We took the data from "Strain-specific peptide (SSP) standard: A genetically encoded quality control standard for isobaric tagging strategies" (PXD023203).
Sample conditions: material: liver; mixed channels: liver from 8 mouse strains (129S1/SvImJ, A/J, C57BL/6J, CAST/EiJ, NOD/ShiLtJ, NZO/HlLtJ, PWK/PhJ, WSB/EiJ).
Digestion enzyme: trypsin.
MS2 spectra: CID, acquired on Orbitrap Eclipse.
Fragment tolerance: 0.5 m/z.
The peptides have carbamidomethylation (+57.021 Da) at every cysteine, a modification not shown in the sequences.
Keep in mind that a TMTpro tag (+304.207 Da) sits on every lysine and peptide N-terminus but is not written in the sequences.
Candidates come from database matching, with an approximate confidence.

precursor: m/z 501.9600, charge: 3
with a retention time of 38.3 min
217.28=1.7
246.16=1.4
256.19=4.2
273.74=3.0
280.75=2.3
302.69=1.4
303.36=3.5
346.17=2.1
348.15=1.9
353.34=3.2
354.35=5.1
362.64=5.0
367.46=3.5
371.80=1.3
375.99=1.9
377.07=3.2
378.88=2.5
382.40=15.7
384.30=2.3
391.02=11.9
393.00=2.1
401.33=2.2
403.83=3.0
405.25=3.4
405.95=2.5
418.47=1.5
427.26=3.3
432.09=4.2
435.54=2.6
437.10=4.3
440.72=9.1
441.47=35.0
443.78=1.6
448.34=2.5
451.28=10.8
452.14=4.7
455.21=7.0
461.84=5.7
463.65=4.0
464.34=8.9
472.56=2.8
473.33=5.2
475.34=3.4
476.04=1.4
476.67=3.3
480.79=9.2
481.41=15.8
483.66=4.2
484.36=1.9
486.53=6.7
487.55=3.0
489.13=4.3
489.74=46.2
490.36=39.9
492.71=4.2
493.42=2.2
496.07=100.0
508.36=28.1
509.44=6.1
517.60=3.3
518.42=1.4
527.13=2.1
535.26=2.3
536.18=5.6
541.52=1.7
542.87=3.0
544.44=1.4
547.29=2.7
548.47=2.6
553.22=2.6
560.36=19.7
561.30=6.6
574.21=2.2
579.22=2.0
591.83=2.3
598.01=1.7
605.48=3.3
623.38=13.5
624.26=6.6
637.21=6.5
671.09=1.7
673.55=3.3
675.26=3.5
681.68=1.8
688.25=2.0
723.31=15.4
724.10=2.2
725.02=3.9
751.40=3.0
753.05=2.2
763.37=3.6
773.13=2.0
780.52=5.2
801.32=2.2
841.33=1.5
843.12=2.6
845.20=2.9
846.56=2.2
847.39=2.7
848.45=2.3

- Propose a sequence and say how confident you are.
  GVVYGTDGK [almost certain]

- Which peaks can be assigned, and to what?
  y5-H2O(2+) or b5-NH3(2+) at 382.40; b5(2+) or y5(2+) at 391.02; b6(2+) at 441.47; y1 at 451.28; b7-H2O(2+) at 489.74; y2-H2O at 490.36; prec-H2O(3+) at 496.07; y2 at 508.36; y2 iso1 at 509.44; b3 at 560.36; b3 iso1 at 561.30; y3 at 623.38; y3 iso1 at 624.26; b4 at 723.31; b5 at 780.52

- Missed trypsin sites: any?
  No, none.